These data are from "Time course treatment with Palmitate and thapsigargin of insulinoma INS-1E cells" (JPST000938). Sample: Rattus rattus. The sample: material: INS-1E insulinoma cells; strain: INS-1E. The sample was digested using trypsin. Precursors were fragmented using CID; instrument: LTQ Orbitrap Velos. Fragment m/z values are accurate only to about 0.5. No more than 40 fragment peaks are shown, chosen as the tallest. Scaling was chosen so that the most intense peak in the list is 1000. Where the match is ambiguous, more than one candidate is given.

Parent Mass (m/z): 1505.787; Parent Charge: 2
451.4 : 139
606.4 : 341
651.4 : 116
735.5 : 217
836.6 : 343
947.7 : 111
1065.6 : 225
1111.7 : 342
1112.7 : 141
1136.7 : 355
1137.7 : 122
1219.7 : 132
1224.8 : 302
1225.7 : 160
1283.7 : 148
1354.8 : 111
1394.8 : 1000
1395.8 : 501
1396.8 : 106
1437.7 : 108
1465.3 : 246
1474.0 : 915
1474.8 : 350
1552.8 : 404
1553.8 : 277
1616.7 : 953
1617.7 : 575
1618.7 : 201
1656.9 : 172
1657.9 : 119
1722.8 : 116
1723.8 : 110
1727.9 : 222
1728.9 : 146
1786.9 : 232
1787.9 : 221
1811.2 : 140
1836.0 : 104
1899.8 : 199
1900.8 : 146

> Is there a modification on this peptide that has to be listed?
Yes, record an iTRAQ 8-plex tag on the N-terminus, oxidation on M9 and an iTRAQ 8-plex tag on K22.

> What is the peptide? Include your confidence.
#1 [+304.2054]-SVDETTQAM[+15.9949]AFDGIIFQGQSLK[+304.2054]: firm

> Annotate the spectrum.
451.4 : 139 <y1>
606.4 : 341 <b3>
651.4 : 116 <y3>
735.5 : 217 <b4>
836.6 : 343 <y5>
947.7 : 111 <y6-NH3>
1065.6 : 225 <b7>
1111.7 : 342 <y7>
1112.7 : 141 <y7 13C>
1136.7 : 355 <b8>
1137.7 : 122 <b8 13C>
1219.7 : 132 <none>
1224.8 : 302 <y8>
1225.7 : 160 <y8 13C>
1283.7 : 148 <b9>
1354.8 : 111 <b10>
1394.8 : 1000 <y10>
1395.8 : 501 <y10 13C>
1396.8 : 106 <none>
1437.7 : 108 <none>
1465.3 : 246 <none>
1474.0 : 915 <none>
1474.8 : 350 <none>
1552.8 : 404 <none>
1553.8 : 277 <none>
1616.7 : 953 <b12>
1617.7 : 575 <b12 13C>
1618.7 : 201 <none>
1656.9 : 172 <y12>
1657.9 : 119 <y12 13C>
1722.8 : 116 <none>
1723.8 : 110 <none>
1727.9 : 222 <y13>
1728.9 : 146 <y13 13C>
1786.9 : 232 <b14>
1787.9 : 221 <b14 13C>
1811.2 : 140 <none>
1836.0 : 104 <none>
1899.8 : 199 <none>
1900.8 : 146 <none>

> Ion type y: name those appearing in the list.
y1, y3, y5, y7, y8, y10, y12 and y13.

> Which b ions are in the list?
b3, b4, b7, b8, b9, b10, b12 and b14.

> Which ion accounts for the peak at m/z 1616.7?
The identity of the m/z 1616.7 peak is b12: the first 12 residues (SVDETTQAMAFD), charge 1+.